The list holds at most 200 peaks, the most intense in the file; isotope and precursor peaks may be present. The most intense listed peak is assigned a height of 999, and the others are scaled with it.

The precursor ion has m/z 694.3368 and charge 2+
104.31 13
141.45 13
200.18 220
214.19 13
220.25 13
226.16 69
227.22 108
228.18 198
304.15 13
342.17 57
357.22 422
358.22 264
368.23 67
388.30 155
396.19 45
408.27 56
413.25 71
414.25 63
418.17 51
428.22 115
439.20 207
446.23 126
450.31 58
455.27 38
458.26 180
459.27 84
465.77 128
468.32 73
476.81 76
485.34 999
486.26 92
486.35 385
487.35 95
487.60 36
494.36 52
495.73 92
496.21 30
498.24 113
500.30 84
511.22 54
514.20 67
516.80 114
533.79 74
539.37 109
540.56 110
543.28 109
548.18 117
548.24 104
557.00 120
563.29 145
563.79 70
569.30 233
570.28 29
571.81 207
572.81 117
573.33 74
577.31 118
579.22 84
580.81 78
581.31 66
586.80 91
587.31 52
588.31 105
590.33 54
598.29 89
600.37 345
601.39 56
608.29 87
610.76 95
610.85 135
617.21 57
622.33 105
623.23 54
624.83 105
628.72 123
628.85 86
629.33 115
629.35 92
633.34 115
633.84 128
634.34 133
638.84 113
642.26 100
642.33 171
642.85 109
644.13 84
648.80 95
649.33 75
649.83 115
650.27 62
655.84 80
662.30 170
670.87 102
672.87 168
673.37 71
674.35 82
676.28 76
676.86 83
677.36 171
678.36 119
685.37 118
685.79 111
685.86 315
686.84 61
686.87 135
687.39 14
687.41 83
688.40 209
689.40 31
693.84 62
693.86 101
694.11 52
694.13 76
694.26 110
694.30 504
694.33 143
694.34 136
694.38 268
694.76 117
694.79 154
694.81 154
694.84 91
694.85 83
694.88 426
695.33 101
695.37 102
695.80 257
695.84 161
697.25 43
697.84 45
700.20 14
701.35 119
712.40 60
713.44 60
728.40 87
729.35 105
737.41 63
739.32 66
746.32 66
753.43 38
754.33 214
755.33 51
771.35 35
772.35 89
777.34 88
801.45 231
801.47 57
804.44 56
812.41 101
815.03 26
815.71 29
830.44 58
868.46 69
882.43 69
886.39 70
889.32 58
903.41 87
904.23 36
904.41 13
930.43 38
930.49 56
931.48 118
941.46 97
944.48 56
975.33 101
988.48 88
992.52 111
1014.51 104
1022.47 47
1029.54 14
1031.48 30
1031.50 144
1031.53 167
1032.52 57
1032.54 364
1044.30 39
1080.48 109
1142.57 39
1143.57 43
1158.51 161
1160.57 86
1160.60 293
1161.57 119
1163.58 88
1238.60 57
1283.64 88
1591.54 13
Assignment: NIETENSDPQLK
Estimated confidence: firm, 99%
Runners-up: none
Calculated mass: 1386.6627 Da
Cleavages seen: 8 of 11
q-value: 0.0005
Protein's organism: Saccharomyces cerevisiae
Measured neutral mass: 1386.659 Da
Ions assigned: a2 at 200.18; b2 at 228.18; b3 at 357.22; y3 at 388.30; b4 at 458.26; y8(2+) at 465.77; y4-17 at 468.32; y4 at 485.34; y4 isotope at 486.26; b5-18 at 569.30; y10(2+) at 580.81; b5 at 587.31; y5 at 600.37; y5 isotope at 601.39; a6 at 673.37; p-18(2+) at 685.37; y6 at 687.41; b6 at 701.35; b7-17 at 771.35; y7 at 801.45; b8-17 at 886.39; b8 at 903.41; b8 isotope at 904.23; y8 at 930.49; y9-17 at 1014.51; y9 at 1031.53; y9 isotope at 1032.52; y10-18 at 1142.57; y10-17 at 1143.57; y10 at 1160.60; y10 isotope at 1161.57

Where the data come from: The material is from Saccharomyces cerevisiae. Label-free proteomics of vacuoles isolated from wild-type and vps35Δ (retromer-deficient) Saccharomyces cerevisiae BY4741 cells harvested at stationary phase. The aim is to identify retromer cargoes that accumulate on vacuoles when retromer fails and that promote vacuolar membrane curvature linked to lipid droplet degradation. The protease here was trypsin. Fragment masses are of low resolution, good to about 0.5 m/z.